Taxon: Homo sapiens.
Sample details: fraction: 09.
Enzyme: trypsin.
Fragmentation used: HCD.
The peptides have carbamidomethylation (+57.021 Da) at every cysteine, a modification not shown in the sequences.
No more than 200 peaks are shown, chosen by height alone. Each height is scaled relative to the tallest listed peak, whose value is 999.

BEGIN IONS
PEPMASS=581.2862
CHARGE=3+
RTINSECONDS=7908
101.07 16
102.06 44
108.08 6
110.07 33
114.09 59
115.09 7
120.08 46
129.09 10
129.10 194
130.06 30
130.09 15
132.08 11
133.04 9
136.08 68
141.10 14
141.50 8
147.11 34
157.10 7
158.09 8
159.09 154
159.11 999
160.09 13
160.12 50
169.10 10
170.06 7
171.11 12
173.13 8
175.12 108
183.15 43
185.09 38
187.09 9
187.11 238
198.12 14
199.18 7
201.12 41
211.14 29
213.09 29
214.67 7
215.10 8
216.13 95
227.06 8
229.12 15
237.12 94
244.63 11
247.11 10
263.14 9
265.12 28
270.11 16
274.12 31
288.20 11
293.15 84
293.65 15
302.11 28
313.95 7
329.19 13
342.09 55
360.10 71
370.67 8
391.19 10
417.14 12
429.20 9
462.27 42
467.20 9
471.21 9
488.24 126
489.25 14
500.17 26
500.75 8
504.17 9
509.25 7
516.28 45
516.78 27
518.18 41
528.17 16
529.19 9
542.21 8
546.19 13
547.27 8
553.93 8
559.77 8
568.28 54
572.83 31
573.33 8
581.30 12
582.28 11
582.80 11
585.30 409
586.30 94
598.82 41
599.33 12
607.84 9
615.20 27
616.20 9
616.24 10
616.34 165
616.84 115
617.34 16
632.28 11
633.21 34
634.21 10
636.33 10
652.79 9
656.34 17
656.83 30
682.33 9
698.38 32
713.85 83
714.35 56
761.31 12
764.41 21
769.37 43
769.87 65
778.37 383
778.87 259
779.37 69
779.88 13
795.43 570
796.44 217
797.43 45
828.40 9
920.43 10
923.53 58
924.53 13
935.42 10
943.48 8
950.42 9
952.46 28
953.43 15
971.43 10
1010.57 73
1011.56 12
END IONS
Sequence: SVEDDWSKPLPPSER
Estimated confidence: 99%
Modifications: none
Monoisotopic mass: 1740.8319 Da
Bonds covered: 11 of 14
Protein's organism: Homo sapiens
Stretches of unproven order: S1-V2, W6-S7, S13-E14
Peak annotations:
imm(E): 102.06
int. PS-CO: 157.10
y1-NH3: 158.09
imm(W): 159.09
a2: 159.11
imm(W) 13C: 160.09
a2 13C: 160.12
b2-H2O: 169.10
y1: 175.12
int. PL-CO: 183.15
int. PS: 185.09
b2: 187.11
int. SK-H2O: 198.12
int. VE-CO: 201.12
int. PL: 211.14
int. SK: 216.13
int. VE: 229.12
y4 2+: 244.63
int. WS: 274.12
y5 2+: 293.15
y5 2+ 13C: 293.65
int. DW: 302.11
int. EDD-H2O: 342.09
int. EDD: 360.10
y3: 391.19
int. DDW: 417.14
y8 2+: 462.27
y4-NH3: 471.21
y4: 488.24
y4 13C: 489.25
int. DDWS: 504.17
y5-NH3: 568.28
y5: 585.30
y5 13C: 586.30
y10 2+: 598.82
y10 2+ 13C: 599.33
y11 2+: 656.34
y6: 698.38
y12 2+: 713.85
y12 2+ 13C: 714.35
y13-H2O 2+: 769.37
y13-H2O 2+ 13C: 769.87
y13 2+: 778.37
y13 2+ 13C: 778.87
y13 2+ 13C2: 779.37
y13 2+ 13C3: 779.88
y7: 795.43
y7 13C: 796.44
y7 13C2: 797.43
y8: 923.53
y8 13C: 924.53